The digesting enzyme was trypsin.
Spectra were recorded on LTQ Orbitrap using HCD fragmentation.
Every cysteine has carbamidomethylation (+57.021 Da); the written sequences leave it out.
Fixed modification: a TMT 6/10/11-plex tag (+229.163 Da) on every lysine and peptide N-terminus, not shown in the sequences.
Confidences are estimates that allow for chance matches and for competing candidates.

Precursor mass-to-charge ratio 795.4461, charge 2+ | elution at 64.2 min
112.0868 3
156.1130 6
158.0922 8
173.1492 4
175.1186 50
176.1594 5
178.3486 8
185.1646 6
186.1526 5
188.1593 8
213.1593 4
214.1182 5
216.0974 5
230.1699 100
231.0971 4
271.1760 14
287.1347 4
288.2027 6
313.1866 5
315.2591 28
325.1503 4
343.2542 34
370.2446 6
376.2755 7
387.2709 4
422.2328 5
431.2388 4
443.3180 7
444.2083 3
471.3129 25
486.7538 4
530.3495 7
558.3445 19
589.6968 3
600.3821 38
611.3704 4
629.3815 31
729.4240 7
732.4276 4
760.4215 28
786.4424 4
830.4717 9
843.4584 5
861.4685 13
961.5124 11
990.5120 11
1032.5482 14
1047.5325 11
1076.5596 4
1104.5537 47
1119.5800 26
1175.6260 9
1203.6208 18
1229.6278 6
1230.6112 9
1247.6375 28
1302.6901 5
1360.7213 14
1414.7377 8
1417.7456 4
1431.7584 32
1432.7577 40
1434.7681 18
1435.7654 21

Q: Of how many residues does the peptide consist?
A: Number of residues: 13.

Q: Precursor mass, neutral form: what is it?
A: 1588.878 Da [(m/z − 1.00728) × 2].

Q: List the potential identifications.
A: LQSAMTEGGVVLR, probability 99%

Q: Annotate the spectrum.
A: y1 (175.12), y2 (288.20), y3 (387.27), y6 (600.38), y7 (729.42), y8 (830.47), y9 (961.51), y10 (1032.55), y11 (1119.58), y12 (1247.64), b1 (343.25), b2 (471.31), b3 (558.34), b4 (629.38), b5 (760.42), b6 (861.47), b7 (990.51), b8 (1047.53), b9 (1104.55), b10 (1203.62), b11 (1302.69), y1-NH3 (158.09), y2-NH3 (271.18), y3-NH3 (370.24), y12-H2O (1229.63), y12-NH3 (1230.61), b4-H2O (611.37), b6-H2O (843.46), a1 (315.26), a2 (443.32), a3 (530.35), a5 (732.43), a9 (1076.56), a10 (1175.63), p-H2O^2 (786.44), internal VL-CO (185.16), internal VL (213.16), internal GGV (214.12), internal QS (216.10), internal TE (231.10), internal QSA (287.13), internal GGVV (313.19), imm. R-NH3 (112.09), whole tag (230.17)

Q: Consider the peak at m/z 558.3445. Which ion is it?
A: The signal at m/z 558.3445 is annotated b3: the first 3 residues (LQS), charge 1+.

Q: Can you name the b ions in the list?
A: b1, b2, b3, b4, b5, b6, b7, b8, b9, b10 and b11.

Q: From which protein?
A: Large ribosomal subunit protein uL18m (MRPL18, Q9H0U6, Homo sapiens), residues 161 to 173.